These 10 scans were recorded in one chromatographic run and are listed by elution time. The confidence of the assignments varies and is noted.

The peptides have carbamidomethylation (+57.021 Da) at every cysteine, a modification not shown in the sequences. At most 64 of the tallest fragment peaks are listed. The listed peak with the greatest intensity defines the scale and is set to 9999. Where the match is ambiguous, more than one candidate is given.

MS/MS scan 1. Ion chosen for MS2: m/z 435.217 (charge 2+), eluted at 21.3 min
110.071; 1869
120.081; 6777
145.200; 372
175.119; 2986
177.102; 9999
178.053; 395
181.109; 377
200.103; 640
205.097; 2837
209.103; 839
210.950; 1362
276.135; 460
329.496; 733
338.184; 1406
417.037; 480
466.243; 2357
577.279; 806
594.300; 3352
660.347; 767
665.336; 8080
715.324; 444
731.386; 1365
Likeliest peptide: GFAQQYR - 90%
Mods: none; Theoretical neutral mass: 868.4192 Da; Explained intensity: 82%
What each peak is: a2 177.102; y5 665.336; F immonium 120.081; y4 594.300; y1 175.119; b2 205.097; y3 466.243; y2 338.184; y4-NH3 577.279; internal-AQ 200.103; b3 276.135

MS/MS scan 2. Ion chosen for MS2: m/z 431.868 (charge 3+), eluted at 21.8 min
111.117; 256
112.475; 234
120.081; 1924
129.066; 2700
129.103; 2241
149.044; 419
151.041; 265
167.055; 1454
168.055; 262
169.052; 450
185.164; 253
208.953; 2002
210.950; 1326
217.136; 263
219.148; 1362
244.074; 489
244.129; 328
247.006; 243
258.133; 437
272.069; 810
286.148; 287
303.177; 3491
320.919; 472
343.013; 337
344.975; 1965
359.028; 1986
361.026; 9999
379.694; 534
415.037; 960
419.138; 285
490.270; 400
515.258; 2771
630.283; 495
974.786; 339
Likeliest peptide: ECFVKDPDQR - 90%
Mods: only the fixed ones; Theoretical neutral mass: 1292.5819 Da; Explained intensity: 27%
What each peak is: y2 303.177; y4 515.258; F immonium 120.081; b2-H2O 272.069; y6++ 379.694; y5 630.283; y4++ 258.133; internal-FVKD 490.270; y2-NH3 286.148; b3-H2O 419.138

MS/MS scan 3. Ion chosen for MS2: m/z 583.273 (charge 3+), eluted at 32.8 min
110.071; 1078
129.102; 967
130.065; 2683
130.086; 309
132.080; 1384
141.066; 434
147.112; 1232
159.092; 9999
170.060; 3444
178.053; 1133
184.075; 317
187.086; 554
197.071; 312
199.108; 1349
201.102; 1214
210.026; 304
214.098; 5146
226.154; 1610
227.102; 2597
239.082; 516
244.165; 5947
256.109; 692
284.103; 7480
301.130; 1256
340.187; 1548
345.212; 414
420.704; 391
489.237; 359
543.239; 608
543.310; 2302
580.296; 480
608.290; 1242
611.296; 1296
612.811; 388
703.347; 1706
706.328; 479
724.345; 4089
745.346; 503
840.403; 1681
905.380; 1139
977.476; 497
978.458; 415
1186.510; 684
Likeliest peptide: WNPEIMHHCPTTPK - 99%
Mods: only the fixed ones; Theoretical neutral mass: 1746.7970 Da; Explained intensity: 69%
What each peak is: W immonium 159.092; b2-NH3 284.103; y2 244.165; y12++ 724.345; internal-PE 227.102; y5 543.310; y6 703.347; y7 840.403; y2-H2O 226.154; internal-PEI 340.187; internal-PT 199.108; y10++ 611.296; b2 301.130; internal-PEIMH 608.290; y1 147.112; H immonium 110.071; y1-H2O 129.102; internal-PEIMHH 745.346; y8 977.476; y3 345.212; y7++ 420.704; y8++ 489.237; y1-NH3 130.086

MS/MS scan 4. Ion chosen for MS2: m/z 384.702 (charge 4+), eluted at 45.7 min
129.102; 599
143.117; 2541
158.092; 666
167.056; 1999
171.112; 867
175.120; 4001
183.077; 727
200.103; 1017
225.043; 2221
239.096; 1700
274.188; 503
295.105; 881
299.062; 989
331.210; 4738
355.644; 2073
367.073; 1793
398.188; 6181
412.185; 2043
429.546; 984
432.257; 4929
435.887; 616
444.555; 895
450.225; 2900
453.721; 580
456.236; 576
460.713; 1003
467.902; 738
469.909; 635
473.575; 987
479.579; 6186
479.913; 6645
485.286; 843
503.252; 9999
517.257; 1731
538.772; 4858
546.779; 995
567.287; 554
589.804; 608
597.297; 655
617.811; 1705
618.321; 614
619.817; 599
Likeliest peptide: not identified

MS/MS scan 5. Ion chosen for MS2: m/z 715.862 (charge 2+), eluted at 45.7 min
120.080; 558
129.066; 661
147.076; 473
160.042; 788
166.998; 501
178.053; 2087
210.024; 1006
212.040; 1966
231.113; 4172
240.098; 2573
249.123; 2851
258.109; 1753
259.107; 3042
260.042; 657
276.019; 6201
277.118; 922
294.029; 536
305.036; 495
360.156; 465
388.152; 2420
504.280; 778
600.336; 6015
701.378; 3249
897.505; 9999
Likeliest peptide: EFEQPVTPNELK - 90%
Mods: none; Theoretical neutral mass: 1429.7089 Da; Explained intensity: 63%
What each peak is: y8 897.505; y5 600.336; y6 701.378; b2-H2O 259.107; a2 249.123; internal-EQ-H2O 240.098; b3-H2O 388.152; internal-EQ 258.109; b2 277.118; y9-H2O++ 504.280; F immonium 120.080

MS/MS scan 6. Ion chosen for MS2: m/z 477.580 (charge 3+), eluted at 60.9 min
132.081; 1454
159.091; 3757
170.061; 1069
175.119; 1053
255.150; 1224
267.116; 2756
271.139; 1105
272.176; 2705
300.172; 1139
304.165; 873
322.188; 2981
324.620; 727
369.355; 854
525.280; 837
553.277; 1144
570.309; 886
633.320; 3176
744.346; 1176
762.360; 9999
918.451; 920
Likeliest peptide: unassigned

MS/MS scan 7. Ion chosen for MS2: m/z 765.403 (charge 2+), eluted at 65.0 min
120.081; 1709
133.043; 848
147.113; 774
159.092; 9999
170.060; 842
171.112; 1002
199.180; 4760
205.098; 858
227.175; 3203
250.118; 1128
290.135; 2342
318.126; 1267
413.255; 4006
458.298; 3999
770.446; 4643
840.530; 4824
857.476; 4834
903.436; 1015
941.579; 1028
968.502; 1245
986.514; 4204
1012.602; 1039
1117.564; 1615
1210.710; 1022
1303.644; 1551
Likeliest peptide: LIWMESPTNPTLK - 95%
Mods: none; Theoretical neutral mass: 1528.7960 Da; Explained intensity: 76%
What each peak is: W immonium 159.092; y8 857.476; a2 199.180; y7 770.446; y9 986.514; b3 413.255; y4 458.298; b2 227.175; internal-WM-CO 290.135; y10 1117.564; y11 1303.644; internal-WM 318.126; y9-H2O 968.502; y1 147.113

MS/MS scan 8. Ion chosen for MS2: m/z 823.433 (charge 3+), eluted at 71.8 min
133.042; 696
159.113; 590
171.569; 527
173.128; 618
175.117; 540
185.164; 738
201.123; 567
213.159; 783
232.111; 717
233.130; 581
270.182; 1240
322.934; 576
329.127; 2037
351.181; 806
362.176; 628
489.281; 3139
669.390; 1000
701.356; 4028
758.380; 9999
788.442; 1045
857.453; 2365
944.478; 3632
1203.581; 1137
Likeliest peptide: no peptide assigned

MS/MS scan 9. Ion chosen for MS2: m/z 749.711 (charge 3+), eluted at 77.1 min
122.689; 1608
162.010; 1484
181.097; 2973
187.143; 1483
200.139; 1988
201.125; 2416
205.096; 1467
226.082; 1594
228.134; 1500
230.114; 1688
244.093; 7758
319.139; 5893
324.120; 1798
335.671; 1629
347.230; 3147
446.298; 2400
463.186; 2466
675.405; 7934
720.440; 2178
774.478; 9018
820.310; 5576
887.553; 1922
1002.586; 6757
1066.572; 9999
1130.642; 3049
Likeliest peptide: QDPYSDNPTVQDLVTQVSLK - 90%
Mods: none; Theoretical neutral mass: 2246.1067 Da; Explained intensity: 68%
What each peak is: y7 774.478; y6 675.405; b2 244.093; y9 1002.586; b7 820.310; y3 347.230; y10 1130.642; internal-DPYS 463.186; internal-TV 201.125; y4 446.298; internal-VQ-CO 200.139; y8 887.553; b3-NH3 324.120; internal-TQ 230.114; b2-H2O 226.082; internal-VQ 228.134

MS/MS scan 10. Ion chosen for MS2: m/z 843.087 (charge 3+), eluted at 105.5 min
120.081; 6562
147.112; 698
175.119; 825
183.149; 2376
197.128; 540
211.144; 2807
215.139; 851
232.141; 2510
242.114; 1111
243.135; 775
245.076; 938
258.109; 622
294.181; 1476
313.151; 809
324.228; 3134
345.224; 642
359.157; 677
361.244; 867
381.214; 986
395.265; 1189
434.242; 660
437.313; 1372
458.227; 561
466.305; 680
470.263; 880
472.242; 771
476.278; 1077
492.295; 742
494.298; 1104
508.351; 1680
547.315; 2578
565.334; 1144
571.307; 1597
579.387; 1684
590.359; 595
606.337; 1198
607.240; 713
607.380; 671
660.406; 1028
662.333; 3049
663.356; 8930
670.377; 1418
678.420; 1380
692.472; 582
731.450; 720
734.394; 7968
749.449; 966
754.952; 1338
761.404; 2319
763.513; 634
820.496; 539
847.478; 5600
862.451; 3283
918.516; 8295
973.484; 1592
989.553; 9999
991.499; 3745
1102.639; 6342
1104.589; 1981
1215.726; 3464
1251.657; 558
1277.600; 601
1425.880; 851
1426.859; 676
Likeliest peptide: LTEQVVSAGFDEFLETVDADTLK - 99%
Mods: none; Theoretical neutral mass: 2526.2377 Da; Explained intensity: 27%
What each peak is: F immonium 120.081; y9 991.499; y8 862.451; y6 662.333; y5 547.315; y7 761.404; y10 1104.589; b5 571.307; y9-H2O 973.484; b6 670.377; y4 476.278; y3 361.244; b2 215.139; b4 472.242; y1 147.112; internal-TEQ 359.157; internal-TEQV 458.227; y11 1251.657; b2-H2O 197.128

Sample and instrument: The proteins packaged in purified particles of medusavirus, a large DNA virus from hot spring water that infects Acanthamoeba, were identified. A single shotgun proteomics run of the purified virions was acquired. Recorded for this sample: organism: Medusavirus; material: purified virus particles; extract: whole virion proteins, tryptic digest; genome: AP018495. The enzyme used for digestion was trypsin. Instrument for these spectra: Q Exactive Plus.